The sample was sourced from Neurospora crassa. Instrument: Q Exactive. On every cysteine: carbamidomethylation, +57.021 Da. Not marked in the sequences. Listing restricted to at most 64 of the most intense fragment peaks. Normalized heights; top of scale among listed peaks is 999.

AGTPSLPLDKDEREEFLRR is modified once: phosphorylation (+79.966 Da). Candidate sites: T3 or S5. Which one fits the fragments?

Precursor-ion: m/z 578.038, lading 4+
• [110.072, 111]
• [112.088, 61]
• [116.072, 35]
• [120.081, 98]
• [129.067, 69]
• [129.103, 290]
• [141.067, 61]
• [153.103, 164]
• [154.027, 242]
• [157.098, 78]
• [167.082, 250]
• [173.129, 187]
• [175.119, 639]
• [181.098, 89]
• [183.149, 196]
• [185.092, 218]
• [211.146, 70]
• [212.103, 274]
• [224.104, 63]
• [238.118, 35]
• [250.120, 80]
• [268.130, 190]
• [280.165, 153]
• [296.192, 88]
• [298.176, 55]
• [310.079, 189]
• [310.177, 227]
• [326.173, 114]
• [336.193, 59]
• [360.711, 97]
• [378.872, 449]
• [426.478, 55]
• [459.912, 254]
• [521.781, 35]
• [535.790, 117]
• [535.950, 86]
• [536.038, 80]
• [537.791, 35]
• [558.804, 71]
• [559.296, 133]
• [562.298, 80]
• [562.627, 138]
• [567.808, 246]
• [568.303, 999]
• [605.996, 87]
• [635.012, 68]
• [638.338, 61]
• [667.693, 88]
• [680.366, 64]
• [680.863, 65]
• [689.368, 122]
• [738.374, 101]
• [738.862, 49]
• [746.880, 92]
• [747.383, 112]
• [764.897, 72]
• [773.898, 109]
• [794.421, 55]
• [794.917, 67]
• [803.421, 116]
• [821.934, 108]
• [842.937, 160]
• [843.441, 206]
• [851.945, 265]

T3 is the modified position, so the peptide reads AGT[+79.9663]PSLPLDKDEREEFLRR. Take b(3) at 310.079 and y(15)+++ at 635.012: this evidence fits T3 and not S5.

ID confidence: 0.95
Peak annotations: [(112.088, "imm. R-NH3"), (120.081, "imm. F"), (129.067, "b(2)"), (157.098, "internal-PS-CO"), (167.082, "internal-PS-H2O"), (175.119, "y(1)"), (183.149, "internal-LP-CO"), (185.092, "internal-PS"), (211.146, "internal-LP"), (212.103, "b(3)-H3PO4"), (280.165, "internal-PSL-H2O"), (296.192, "y(4)++"), (298.176, "internal-PSL"), (310.079, "b(3)"), (326.173, "internal-PLD"), (360.711, "y(5)++"), (378.872, "y(8)+++"), (459.912, "y(10)+++"), (535.950, "y(12)+++"), (558.804, "y(8)-H2O++"), (559.296, "y(8)-NH3++"), (567.808, "y(8)++"), (568.303, "y(13)+++"), (605.996, "y(14)+++"), (635.012, "y(15)+++"), (680.366, "y(10)-H2O++"), (680.863, "y(10)-H2O++ isotope"), (689.368, "y(10)++"), (738.374, "y(11)-NH3++"), (746.880, "y(11)++"), (747.383, "y(11)++ isotope"), (794.421, "y(12)-H2O++"), (794.917, "y(12)-NH3++"), (803.421, "y(12)++"), (842.937, "y(13)-H2O++"), (843.441, "y(13)-NH3++"), (851.945, "y(13)++")]